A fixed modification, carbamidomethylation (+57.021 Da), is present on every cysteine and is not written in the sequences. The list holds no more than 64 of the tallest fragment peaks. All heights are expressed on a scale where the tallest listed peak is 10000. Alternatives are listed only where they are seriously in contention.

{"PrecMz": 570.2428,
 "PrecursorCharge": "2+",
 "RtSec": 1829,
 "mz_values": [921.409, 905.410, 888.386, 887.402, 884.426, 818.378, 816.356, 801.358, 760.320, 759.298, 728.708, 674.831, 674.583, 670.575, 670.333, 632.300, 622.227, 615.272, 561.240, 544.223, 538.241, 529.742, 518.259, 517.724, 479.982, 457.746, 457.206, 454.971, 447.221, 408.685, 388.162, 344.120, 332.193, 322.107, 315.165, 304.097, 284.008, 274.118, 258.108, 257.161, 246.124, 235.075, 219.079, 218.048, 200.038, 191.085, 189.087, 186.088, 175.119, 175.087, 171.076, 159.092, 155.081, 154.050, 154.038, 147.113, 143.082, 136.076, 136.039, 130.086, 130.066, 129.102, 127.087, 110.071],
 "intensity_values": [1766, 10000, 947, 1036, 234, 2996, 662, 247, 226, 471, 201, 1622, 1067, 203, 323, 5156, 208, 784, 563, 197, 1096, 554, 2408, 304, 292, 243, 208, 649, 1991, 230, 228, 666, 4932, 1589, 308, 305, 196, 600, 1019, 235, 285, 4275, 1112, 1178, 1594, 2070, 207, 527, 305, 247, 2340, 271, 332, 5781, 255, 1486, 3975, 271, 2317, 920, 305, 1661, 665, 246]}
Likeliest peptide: SM(ox)SWNADGQK
How sure: 0.99
Chemical formula: C46H70N14O18S
Calculated monoisotopic mass: 1138.4713 Da
Error: -0.2 ppm
Matched intensity: 61%
Backbone bonds with an ion: 7 of 9
Neutral mass: 1138.471 Da
Fragment assignments:
mz,ion
129.102,y(1)-H2O
130.086,y(1)-NH3
147.113,y(1)
159.092,W immonium
171.076,b(2)-CH4SO
186.088,int. NA
235.075,b(2)
246.124,int. SW-CO
257.161,y(2)-H2O
258.108,b(3)-CH4SO
274.118,int. SW
304.097,b(3)-H2O
315.165,y(3)-NH3
322.107,b(3)
332.193,y(3)
388.162,int. SWN
447.221,y(4)
517.724,y(9)-H2O(2+)
518.259,y(5)
538.241,parent-CH4SO(2+)
561.240,parent-H2O(2+)
615.272,y(6)-NH3
622.227,b(5)
632.300,y(6)
801.358,y(7)-NH3
818.378,y(7)
887.402,y(8)-H2O
888.386,y(8)-NH3
905.410,y(8)

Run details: Organism(s): Homo sapiens. Proteolysis was carried out with trypsin. The method of fragmentation was HCD.